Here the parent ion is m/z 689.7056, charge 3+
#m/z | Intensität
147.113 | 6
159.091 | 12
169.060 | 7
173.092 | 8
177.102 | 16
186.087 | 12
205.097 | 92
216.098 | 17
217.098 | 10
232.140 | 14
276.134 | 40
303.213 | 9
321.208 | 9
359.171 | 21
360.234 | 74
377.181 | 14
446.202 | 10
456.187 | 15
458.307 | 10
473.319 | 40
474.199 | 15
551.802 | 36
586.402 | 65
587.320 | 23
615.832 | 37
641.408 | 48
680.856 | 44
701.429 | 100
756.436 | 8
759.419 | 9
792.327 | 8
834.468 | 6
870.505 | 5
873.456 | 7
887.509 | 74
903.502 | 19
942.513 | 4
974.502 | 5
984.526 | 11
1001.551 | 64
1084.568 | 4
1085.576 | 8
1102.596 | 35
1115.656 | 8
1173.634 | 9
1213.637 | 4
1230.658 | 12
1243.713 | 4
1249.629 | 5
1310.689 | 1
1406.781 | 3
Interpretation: ANNTFLYQLVFDPIQRK - 90%
Molecular formula: C96H147N25O26
Precursor error: +0.0 ppm
Explained intensity: 12%
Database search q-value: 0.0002
Protein match: Exonuclease 1 (Exo1, Q9QZ11)
Position in protein: 278-294
Precursor neutral mass: 2066.095 Da
Order taken from the database: A1-N2, N3-L6, L9-V10, P13-Q15
Fragment annotation: 147.113 = y(1) | 169.060 = b(2)-17 | 186.087 = b(2) | 303.213 = y(2) | 321.208 = y(5)^2 | 641.408 = y(5) | 756.436 = y(6) | 903.502 = y(7) | 1115.656 = y(9) | 1243.713 = y(10) | 1406.781 = y(11)

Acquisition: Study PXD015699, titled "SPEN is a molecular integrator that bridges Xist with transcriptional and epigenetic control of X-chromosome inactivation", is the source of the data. The sample was taken from Mus musculus. Experimental condition: material: nuclear extract; extract: GFP-trap immunoprecipitate. Cleavage enzyme: trypsin. Which instrument and fragmentation? Q Exactive HF-X and HCD.